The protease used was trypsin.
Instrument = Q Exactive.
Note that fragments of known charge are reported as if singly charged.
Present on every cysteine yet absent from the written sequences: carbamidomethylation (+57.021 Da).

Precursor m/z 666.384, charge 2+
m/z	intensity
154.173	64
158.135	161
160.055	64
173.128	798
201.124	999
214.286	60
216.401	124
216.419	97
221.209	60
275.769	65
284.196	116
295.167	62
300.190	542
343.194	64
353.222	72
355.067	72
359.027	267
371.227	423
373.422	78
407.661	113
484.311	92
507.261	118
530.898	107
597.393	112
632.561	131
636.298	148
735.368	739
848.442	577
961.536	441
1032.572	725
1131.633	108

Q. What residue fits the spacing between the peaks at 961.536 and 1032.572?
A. The gap comes to 71.036. The residue that fits is alanine (A), residue mass 71.037.

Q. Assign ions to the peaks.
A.
507.261	y4
636.298	y5
735.368	y6
848.442	y7
961.536	y8
1032.572	y9
1131.633	y10
201.124	b2
300.190	b3
371.227	b4
484.311	b5
597.393	b6
353.222	b4-H2O
173.128	a2
284.196	int LVA

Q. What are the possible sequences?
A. SLVALLVETQMK, probability 0.99